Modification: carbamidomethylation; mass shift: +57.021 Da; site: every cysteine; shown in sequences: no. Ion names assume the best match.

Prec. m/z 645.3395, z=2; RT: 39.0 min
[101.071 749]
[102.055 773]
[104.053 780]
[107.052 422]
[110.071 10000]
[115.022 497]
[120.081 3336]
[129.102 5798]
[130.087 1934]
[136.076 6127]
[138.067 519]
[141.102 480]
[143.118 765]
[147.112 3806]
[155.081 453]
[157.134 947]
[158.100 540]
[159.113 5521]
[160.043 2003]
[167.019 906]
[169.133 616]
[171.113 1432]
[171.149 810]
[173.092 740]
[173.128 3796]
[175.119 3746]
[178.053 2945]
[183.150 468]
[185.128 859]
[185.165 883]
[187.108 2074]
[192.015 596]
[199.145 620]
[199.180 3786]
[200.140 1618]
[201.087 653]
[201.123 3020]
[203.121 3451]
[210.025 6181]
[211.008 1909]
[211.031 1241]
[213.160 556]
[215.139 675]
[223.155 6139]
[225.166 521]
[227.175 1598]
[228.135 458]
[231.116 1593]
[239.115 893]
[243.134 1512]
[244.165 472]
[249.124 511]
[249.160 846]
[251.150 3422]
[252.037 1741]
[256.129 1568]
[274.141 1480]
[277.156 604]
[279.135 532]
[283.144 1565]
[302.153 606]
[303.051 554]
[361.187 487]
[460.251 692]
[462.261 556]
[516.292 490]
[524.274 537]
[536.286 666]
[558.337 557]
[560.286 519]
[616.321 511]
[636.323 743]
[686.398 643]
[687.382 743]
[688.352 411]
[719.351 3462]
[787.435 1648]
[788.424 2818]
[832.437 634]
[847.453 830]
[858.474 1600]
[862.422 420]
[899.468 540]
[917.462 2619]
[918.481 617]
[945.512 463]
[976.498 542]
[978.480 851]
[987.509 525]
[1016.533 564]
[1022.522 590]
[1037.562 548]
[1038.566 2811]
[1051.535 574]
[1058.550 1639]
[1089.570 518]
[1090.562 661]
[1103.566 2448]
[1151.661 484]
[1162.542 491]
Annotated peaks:
ion	m/z
y1 +R	175.119
y5	558.337
y6 +E	687.382
y7 +T	788.424
y8 +E	917.462
y9 +V	1016.533
y10 +S	1103.566
b2 +SV	187.108
b3 +S	274.141
y8-H2O	899.468
b3-H2O	256.129
a2	159.113
imm E	102.055
Candidate sequences:
1) SVSVETENGVLR (0.99)
Modified residues: none
Calculated monoisotopic mass: 1288.6623 Da
Backbone bonds with an ion: 7 of 11

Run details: Digested with trypsin. The instrument used was Q Exactive HF.